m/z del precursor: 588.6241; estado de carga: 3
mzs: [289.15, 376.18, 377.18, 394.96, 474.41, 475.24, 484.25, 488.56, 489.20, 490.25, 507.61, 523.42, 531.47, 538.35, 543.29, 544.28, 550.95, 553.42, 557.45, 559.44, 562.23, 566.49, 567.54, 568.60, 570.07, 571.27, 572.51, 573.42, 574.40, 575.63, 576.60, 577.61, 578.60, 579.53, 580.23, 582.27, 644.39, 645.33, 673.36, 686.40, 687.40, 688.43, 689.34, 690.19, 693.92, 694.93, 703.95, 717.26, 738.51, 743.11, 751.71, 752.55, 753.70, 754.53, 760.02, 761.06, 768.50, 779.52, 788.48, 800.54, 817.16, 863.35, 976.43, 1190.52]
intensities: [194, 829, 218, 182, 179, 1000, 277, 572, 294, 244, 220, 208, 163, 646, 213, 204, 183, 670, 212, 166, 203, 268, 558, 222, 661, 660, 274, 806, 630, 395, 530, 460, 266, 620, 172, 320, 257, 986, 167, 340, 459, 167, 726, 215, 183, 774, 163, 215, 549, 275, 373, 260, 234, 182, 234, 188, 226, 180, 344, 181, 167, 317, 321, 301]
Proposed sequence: [Carbamidomethyl]-GFGTDEQAIVDVVSNR
Match confidence: toss-up, 50%
Alternatives: GFGTDE[Carbamidomethyl]QAIVDVVSNR [long shot, 5%]; GFGTD[Carbamidomethyl]EQAIVDVVSNR [long shot, 5%]; other [toss-up, 40%]
Same sequence; the site is what is uncertain.
Measured neutral mass: 1762.850 Da
Fragment annotation (best match): 475.24 y4, 645.33 b12^2+, 376.18 y3, 694.93 b13^2+, 689.34 y6, 538.35 b10^2+, 488.56 b9^2+, 738.51 b14^2+, 751.71 y14^2+, 788.48 y7, 976.43 b9, 863.35 b8, 1190.52 b11, 377.18 y3 iso1, 690.19 y6 iso1, 289.15 y2, 550.95 y10^2+, 394.96 y7^2+

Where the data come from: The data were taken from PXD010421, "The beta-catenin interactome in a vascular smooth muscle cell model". The sample was taken from Rattus norvegicus. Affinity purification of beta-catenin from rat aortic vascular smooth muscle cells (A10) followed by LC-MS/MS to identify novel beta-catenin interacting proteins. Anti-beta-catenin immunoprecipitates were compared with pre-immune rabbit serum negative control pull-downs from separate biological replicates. Digestion enzyme: trypsin. Instrument = LTQ Orbitrap Elite; fragmentation = CID. MS2 resolution: low (0.5 m/z tolerance).